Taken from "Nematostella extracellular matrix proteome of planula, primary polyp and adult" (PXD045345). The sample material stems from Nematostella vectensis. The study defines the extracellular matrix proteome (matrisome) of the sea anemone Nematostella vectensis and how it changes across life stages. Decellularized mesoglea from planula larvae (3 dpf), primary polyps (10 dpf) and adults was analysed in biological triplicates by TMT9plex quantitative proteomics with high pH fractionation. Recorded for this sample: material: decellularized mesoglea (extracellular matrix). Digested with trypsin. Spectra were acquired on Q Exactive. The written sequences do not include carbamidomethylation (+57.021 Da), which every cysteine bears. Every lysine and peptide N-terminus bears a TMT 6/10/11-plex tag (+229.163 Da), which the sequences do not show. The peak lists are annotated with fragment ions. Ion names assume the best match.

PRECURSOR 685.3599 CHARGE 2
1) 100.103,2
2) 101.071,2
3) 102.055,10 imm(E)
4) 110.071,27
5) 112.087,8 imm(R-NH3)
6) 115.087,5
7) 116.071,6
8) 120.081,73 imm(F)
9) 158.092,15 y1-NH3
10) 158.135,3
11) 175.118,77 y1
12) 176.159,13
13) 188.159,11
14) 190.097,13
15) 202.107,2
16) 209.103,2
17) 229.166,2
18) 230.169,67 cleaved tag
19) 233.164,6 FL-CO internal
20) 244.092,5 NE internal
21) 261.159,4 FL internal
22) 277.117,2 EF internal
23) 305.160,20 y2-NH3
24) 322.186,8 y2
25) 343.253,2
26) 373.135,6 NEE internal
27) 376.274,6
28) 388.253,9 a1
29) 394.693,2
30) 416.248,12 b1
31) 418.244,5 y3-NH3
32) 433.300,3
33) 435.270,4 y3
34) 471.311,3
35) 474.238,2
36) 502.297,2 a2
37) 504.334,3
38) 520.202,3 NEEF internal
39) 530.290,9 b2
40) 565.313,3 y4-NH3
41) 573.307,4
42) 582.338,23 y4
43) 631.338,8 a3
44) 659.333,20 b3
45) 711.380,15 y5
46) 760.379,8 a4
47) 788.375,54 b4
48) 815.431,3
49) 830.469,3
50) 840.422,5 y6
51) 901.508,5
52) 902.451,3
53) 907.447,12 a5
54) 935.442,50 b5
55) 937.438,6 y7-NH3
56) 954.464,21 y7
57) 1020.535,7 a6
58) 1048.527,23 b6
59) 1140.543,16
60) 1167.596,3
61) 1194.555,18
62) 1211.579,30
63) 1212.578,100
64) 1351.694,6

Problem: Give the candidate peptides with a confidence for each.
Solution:
* WNEEFLFR, 0.99